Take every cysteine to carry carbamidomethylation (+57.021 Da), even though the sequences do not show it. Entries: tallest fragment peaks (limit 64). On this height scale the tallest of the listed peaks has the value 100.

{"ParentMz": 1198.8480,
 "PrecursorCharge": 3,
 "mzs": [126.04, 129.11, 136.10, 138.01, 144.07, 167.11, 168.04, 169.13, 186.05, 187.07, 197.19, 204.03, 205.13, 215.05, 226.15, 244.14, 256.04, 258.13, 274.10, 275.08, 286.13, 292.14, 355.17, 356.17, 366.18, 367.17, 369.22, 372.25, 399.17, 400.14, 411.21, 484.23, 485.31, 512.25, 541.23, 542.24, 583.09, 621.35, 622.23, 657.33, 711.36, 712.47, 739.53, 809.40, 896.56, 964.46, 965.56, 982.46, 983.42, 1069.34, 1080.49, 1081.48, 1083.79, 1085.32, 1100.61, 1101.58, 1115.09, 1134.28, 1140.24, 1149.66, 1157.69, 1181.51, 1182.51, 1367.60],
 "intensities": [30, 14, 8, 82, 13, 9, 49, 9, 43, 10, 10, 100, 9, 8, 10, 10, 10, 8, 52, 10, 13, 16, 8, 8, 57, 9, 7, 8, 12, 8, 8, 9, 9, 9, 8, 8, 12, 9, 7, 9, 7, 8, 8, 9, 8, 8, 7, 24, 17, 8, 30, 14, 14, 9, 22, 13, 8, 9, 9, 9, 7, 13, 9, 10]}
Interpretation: GVELIKDTEDPDDEGEGEEGLSVTPSSPEGDS[Phospho]PK - 98%
Molecular formula: C145H229N36O68P | Precursor mass error: -2.3 ppm | Share of listed intensity explained: 29% | Bonds covered: 12 of 33 | From protein: Protein phosphatase 1 regulatory subunit 3F (PPP1R3F, Q6ZSY5) | Residues: 563-596 | Observed mass: 3593.522 Da | Stretches of unproven order: G1-E3, K6-D10, P11-L21, S22-V23, P28-E29, G30-D31, P33-K34
Peak annotations:
244.14  y2+
411.21  y3+
292.14  y5++
809.40  y7+
983.42  y9+
1080.49  y10+
1181.51  y11+
1367.60  y13+
286.13  b3+
399.17  b4+
512.25  b5+
1100.61  b10+
226.15  y2-H2O+
215.05  y4-H3PO4++
485.31  y5-H3PO4+
711.36  y7-H3PO4+
356.17  y7-H3PO4++
982.46  y10-H3PO4+
258.13  a3+
129.11  a2+ or y1-H2O+
1081.48  y10+ isotope
1101.58  b10+ isotope
1182.51  y11+ isotope

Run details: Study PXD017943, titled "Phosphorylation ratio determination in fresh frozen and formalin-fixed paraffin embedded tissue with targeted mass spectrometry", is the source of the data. The sample analysed here came from Homo sapiens. The study tests whether targeted parallel reaction monitoring (PRM) can determine phosphorylation ratios of selected phosphosites (AHNAK, CAMK2D, EIF4B, EGFR) in formalin-fixed paraffin-embedded (FFPE) tissue as well as in fresh frozen (FF) tissue. Normal brain and glioblastoma tissues were processed in parallel as FF and FFPE, with stable isotope labelled peptide spikes and repeated processing and injections to assess reproducibility. Recorded for this sample: material: fresh frozen brain tissue; clinical group: normal brain. The mass spectrometer used for acquisition was Orbitrap Fusion Lumos. Fragment tolerance: 0.5 m/z.